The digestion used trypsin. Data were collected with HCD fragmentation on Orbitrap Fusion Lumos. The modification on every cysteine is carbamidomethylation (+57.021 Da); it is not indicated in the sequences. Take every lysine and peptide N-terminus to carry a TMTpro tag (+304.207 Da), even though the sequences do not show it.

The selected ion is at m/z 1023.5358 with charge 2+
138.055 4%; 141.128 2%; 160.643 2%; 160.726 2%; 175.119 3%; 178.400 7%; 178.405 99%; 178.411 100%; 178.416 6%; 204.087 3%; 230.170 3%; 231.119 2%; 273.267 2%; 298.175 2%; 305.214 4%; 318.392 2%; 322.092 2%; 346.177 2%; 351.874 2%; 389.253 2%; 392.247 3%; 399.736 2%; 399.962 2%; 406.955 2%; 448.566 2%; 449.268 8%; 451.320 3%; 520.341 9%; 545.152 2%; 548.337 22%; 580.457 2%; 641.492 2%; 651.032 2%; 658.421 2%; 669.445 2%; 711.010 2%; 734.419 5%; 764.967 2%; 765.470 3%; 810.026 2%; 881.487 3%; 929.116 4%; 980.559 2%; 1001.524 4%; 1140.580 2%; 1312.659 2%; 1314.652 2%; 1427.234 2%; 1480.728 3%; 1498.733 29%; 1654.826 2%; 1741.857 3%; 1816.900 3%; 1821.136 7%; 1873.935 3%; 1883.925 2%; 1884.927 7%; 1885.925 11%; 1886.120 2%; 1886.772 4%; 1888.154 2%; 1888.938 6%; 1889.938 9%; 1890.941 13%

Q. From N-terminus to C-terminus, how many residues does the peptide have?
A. Peptide length = 16 residues.

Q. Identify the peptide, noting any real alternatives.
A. SGVPSSSCVFPTFTLR, firm

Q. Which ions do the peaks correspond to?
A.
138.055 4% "unknown"; 141.128 2% "unknown"; 160.643 2% "unknown"; 160.726 2% "unknown"; 175.119 3% "y1"; 178.400 7% "unknown"; 178.405 99% "unknown"; 178.411 100% "unknown"; 178.416 6% "unknown"; 204.087 3% "unknown"; 230.170 3% "unknown"; 231.119 2% "unknown"; 273.267 2% "unknown"; 298.175 2% "unknown"; 305.214 4% "cleaved tag"; 318.392 2% "unknown"; 322.092 2% "unknown"; 346.177 2% "int. FPT"; 351.874 2% "unknown"; 389.253 2% "y3"; 392.247 3% "b1"; 399.736 2% "unknown"; 399.962 2% "unknown"; 406.955 2% "unknown"; 448.566 2% "unknown"; 449.268 8% "b2"; 451.320 3% "unknown"; 520.341 9% "a3"; 545.152 2% "unknown"; 548.337 22% "b3"; 580.457 2% "unknown"; 641.492 2% "unknown"; 651.032 2% "unknown"; 658.421 2% "unknown"; 669.445 2% "unknown"; 711.010 2% "unknown"; 734.419 5% "y6"; 764.967 2% "unknown"; 765.470 3% "unknown"; 810.026 2% "unknown"; 881.487 3% "y7"; 929.116 4% "unknown"; 980.559 2% "y8"; 1001.524 4% "unknown"; 1140.580 2% "y9"; 1312.659 2% "b10"; 1314.652 2% "y11"; 1427.234 2% "unknown"; 1480.728 3% "y13-18"; 1498.733 29% "y13"; 1654.826 2% "y15"; 1741.857 3% "unknown"; 1816.900 3% "unknown"; 1821.136 7% "unknown"; 1873.935 3% "unknown"; 1883.925 2% "unknown"; 1884.927 7% "unknown"; 1885.925 11% "unknown"; 1886.120 2% "unknown"; 1886.772 4% "unknown"; 1888.154 2% "unknown"; 1888.938 6% "unknown"; 1889.938 9% "unknown"; 1890.941 13% "unknown"

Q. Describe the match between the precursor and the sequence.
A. The error is -0.3 ppm relative to the theoretical m/z of 1023.5361.

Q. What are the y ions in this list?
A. y1, y3, y6, y7, y8, y9, y11, y13 and y15.